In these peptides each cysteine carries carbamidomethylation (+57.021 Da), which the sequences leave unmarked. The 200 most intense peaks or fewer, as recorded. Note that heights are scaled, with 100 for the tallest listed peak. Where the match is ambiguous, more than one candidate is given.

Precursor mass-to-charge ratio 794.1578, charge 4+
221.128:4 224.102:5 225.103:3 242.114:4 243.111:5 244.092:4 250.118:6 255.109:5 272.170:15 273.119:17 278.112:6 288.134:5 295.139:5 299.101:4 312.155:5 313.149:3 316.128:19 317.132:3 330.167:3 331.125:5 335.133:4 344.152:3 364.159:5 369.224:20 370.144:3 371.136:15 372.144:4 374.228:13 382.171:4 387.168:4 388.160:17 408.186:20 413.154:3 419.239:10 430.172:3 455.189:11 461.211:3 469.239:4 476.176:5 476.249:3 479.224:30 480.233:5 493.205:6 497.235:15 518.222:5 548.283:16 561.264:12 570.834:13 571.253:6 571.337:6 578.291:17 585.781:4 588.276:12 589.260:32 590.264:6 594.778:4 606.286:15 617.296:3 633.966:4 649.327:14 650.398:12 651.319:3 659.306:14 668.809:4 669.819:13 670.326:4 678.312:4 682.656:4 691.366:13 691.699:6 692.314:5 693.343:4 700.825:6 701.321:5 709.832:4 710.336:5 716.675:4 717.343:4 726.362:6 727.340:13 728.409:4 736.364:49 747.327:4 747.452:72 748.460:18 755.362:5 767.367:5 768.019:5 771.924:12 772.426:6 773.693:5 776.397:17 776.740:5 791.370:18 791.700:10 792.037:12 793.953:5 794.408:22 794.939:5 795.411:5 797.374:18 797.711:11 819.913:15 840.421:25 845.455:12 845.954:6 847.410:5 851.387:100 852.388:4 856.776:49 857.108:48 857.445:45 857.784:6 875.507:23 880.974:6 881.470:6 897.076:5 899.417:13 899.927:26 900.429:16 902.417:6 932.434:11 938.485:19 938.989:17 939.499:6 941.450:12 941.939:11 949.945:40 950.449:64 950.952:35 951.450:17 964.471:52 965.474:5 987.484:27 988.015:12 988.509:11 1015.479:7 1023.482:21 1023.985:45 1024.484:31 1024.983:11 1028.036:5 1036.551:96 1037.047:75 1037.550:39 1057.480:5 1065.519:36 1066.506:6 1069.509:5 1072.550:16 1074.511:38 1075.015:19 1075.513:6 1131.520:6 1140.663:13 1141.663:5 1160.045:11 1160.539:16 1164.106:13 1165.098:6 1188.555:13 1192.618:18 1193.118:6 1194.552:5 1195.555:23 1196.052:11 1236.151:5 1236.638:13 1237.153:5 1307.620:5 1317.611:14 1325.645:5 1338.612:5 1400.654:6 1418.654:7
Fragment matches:
mz,ion
224.102,internal PSG-H2O
242.114,internal PSG
255.109,b3-H2O
272.170,y2
273.119,b3
312.155,internal PVD
313.149,internal GPSA
335.133,internal NYG
369.224,y3
374.228,y7++
419.239,y11+++
476.176,b5-NH3
493.205,b5
497.235,internal PSGPSA
570.834,y10++
571.337,y10++ 13C
578.291,a6
588.276,b6-H2O
589.260,b6-NH3
590.264,b6-NH3 13C
606.286,b6
617.296,internal PVDAFS
650.398,y6
691.366,y19+++
691.699,y19+++ 13C
728.409,y13++
747.452,y7
748.460,y7 13C
771.924,y14++
772.426,y14++ 13C
776.397,y30++++
845.455,y15++
845.954,y15++ 13C
856.776,y25+++
857.108,y25+++ 13C
857.445,y25+++ 13C2
857.784,y25+++ 13C3
875.507,y8
880.974,y16++
881.470,y16++ 13C
938.485,y17++
938.989,y17++ 13C
939.499,y17++ 13C2
988.015,y18++
988.509,y18++ 13C
1028.036,y19-NH3++
1036.551,y19++
1037.047,y19++ 13C
1037.550,y19++ 13C2
1140.663,y10
1141.663,y10 13C
1164.106,y22++
1192.618,y23++
1193.118,y23++ 13C
Top hit: ASNYGLPSGPSAPVDAFSSIDHKQPPLAPPR
Confidence: 99%
Other possibilities: none
PTMs: none | Elemental formula: C142H217N39O44 | Precursor error: +2.5 ppm | Explained intensity: 39% | Precursor neutral mass: 3172.602 Da
Apparently also in the isolation window: SSSGGTHLLFSNETLDSTEFPR (3+, m/z 794.71): y4 548.283, y5 649.327, b8 727.340, y6 736.364, b9 840.421, y7 851.387, y8 964.471, b10 987.484, y9 1065.519, b12 1188.555, b13 1317.611, b14 1418.654

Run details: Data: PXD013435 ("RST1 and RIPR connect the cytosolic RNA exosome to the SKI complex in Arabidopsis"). Organism(s): Arabidopsis thaliana. Sample details: strain: Col-0; material: flower buds. The proteins underwent trypsin digestion. The mass spectrometer used for acquisition was Q Exactive.